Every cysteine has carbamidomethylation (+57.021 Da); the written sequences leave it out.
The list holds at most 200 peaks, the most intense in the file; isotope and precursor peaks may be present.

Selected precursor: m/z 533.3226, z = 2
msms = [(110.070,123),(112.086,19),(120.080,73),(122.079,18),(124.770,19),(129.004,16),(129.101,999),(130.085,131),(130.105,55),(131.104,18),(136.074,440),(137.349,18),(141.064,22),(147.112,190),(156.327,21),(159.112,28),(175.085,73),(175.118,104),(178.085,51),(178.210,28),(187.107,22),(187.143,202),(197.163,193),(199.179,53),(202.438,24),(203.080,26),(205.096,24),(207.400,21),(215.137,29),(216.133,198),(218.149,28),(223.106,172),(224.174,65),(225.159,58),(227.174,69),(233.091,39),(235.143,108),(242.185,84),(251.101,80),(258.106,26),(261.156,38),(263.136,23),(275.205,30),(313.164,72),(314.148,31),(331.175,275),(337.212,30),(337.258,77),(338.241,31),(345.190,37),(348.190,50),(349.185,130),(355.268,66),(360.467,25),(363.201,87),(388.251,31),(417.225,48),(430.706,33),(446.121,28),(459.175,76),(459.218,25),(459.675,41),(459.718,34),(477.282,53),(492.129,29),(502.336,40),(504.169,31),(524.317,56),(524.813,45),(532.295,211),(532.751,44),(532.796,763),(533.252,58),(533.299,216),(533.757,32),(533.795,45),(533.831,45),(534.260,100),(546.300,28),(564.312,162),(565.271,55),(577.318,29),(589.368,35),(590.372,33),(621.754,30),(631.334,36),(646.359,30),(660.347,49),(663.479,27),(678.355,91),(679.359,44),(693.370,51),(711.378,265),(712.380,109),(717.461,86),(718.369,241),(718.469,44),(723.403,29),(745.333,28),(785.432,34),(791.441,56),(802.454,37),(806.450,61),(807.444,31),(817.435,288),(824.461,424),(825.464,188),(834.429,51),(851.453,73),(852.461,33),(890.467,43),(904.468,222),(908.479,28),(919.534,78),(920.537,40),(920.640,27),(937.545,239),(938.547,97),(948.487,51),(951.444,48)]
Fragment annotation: 147.11 (y1 +K); 349.19 (y2 +W(+15.99)); 477.28 (y3 +K); 564.31 (y4 +S); 711.38 (y5 +F); 824.46 (y6 +I); 937.55 (y7 +L); 242.19 (b2 +KL); 355.27 (b3 +I); 502.34 (b4 +F); 589.37 (b5 +S); 717.46 (b6 +K); 919.53 (b7 +W(+15.99)); 129.10 (y1-H2O); 130.09 (y1-NH3); 331.18 (y2-H2O); 546.30 (y4-H2O); 693.37 (y5-H2O); 806.45 (y6-H2O); 224.17 (b2-H2O); 225.16 (b2-NH3); 337.26 (b3-H2O); 338.24 (b3-NH3); 524.32 (p-H2O²⁺); 345.19 (int FSK-H2O); 348.19 (int IFS); 363.20 (int FSK); 565.27 (int FSKW(+15.99)); 120.08 (F immonium); 130.11 (y1-H2O+i); 712.38 (y5+i); 718.47 (b6+i); 825.46 (y6+i); 920.54 (b7+i); 938.55 (y7+i)
Suggested sequence: KLIFSKW(+15.99)K
P(correct): 90%
Other contenders: none
Modifications: oxidation on W7
Calculated mass: 1064.6383 Da
Bond coverage: 7 of 7
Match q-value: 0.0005

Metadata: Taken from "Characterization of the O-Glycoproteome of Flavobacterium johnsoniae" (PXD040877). Sample species: Flavobacterium johnsoniae UW101. Conditions of this sample: strain: UW101; material: soluble fraction; extract: SDS-PAGE gel bands, trypsin digest. Proteins were cut into peptides with trypsin. Source instrument: Orbitrap Fusion Lumos.